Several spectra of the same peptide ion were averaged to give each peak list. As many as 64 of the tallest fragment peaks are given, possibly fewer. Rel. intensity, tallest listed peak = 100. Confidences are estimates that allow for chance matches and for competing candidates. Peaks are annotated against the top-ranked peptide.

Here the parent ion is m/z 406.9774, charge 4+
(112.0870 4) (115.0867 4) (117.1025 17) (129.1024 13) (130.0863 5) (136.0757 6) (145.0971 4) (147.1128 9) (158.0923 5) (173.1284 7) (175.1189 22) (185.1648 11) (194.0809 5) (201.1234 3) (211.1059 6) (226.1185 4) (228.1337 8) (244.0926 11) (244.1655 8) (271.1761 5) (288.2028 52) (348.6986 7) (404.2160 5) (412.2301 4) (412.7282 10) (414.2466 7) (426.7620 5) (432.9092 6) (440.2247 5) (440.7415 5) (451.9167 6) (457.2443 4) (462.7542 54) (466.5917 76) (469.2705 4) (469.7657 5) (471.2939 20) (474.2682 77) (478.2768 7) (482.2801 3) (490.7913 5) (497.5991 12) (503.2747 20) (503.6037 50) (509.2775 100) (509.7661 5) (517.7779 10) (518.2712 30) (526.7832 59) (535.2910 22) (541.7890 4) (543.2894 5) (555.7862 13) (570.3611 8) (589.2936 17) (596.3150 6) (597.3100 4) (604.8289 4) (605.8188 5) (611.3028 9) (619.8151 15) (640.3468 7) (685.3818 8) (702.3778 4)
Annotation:
175.1189 → y1 +R
288.2028 → y2 +I
474.2682 → y4 +GE
589.2936 → y5 +N(deam)
702.3778 → y6 +I
535.2910 → y9^2 +PNR
432.9092 → y11^3 +AR
466.5917 → y12^3 +T
509.2775 → y13^3 +Q
228.1337 → b2 +VQ
604.8289 → b11^2
158.0923 → y1-17
271.1761 → y2-17
457.2443 → y4-17
526.7832 → y9-17^2
640.3468 → y11-17^2
211.1059 → b2-17
596.3150 → b11-17^2
112.0870 → immonium R-17
Peptide candidates:
- VQTARPNRIN(deam)GEIR (prob. 98%)
Elemental formula: C67H117N25O22; Theoretical neutral mass: 1623.8805 Da; Explained intensity: 51%; Bond coverage: 10 of 13; Protein match: Translation initiation factor IF-3 (infC, P0A707); Location: 7-20

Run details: Organism of origin: Escherichia coli. Fragmentation technique: HCD.